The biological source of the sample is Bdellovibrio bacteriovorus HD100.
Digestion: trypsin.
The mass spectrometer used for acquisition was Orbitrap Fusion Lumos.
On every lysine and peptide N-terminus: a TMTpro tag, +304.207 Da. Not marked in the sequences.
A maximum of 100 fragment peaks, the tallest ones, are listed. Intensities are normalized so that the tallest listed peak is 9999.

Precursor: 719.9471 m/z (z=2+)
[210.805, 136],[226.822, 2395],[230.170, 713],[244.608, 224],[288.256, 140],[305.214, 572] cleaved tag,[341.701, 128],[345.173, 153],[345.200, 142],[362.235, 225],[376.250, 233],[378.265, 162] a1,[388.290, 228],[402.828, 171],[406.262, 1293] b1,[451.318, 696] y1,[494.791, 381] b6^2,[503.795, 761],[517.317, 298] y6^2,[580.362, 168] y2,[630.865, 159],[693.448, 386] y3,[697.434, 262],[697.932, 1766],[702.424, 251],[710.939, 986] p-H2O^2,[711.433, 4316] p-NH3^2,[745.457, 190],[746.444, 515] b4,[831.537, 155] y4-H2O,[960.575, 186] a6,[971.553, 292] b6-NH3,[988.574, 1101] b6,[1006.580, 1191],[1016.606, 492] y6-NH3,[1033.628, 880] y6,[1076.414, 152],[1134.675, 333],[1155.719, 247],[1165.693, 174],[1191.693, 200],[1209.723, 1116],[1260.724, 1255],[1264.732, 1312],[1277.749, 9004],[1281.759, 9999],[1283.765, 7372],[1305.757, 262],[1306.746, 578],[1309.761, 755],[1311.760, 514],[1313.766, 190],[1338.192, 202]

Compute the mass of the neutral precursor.
The m/z less the proton mass (1.00728), all multiplied by 2, is 1437.880 Da.

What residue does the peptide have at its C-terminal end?
K = lysine.

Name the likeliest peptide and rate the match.
TPSRLEK (fairly high, 85%); or something unlisted (very low, 15%)

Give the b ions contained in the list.
b1, b4 and b6.

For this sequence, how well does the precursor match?
The error is -0.3 ppm, given a calculated m/z of 719.9473.

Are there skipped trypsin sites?
The number of missed sites is 1: after R4.

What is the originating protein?
Large ribosomal subunit protein bL33 (rpmG, A0A1Z3N7D4), residues 36 to 42.